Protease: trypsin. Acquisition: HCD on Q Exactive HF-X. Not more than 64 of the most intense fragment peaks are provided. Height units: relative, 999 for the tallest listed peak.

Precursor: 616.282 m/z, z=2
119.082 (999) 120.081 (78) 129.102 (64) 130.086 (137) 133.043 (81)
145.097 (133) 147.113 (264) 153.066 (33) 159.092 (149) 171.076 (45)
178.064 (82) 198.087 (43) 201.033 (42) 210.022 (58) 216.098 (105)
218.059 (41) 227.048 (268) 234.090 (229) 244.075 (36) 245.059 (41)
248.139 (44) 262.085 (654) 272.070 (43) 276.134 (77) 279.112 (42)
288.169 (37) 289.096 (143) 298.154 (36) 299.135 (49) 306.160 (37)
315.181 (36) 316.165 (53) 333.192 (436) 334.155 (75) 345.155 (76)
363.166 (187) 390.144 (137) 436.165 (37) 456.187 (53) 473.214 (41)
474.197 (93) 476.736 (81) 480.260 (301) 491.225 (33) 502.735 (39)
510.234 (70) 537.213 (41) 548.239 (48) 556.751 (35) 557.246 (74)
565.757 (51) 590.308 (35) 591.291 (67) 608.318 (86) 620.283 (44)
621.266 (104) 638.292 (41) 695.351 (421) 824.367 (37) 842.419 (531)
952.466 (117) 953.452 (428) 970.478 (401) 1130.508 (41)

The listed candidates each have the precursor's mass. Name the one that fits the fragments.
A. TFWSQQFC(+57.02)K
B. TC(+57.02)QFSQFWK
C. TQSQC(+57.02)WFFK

Selected: B, TC(+57.02)QFSQFWK. The number of matched b and y ions is 3 for A, 12 for B and 3 for C.

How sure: 99%
Labelled peaks: {"120.081": "Imm-F", "129.102": "y1-H2O", "130.086": "y1-NH3", "133.043": "Imm-C(cam)", "147.113": "y1", "159.092": "Imm-W", "198.087": "int. SQ-H2O", "216.098": "int. SQ", "234.090": "a2", "244.075": "b2-H2O", "248.139": "int. QF-CO", "262.085": "b2", "276.134": "int. QF", "289.096": "int. C(+57.02)Q", "306.160": "int. FW-CO", "315.181": "y2-H2O", "316.165": "y2-NH3", "333.192": "y2", "334.155": "int. FW", "345.155": "int. QFS-H2O", "363.166": "int. QFS", "390.144": "b3", "436.165": "int. C(+57.02)QF", "476.736": "y7-H2O 2+", "480.260": "y3", "491.225": "int. QFSQ", "510.234": "int. FSQF", "537.213": "b4", "556.751": "y8-H2O 2+", "557.246": "y8-NH3 2+", "565.757": "y8 2+", "590.308": "y4-H2O", "591.291": "y4-NH3", "608.318": "y4", "695.351": "y5", "842.419": "y6", "952.466": "y7-H2O", "953.452": "y7-NH3", "970.478": "y7", "1130.508": "y8"}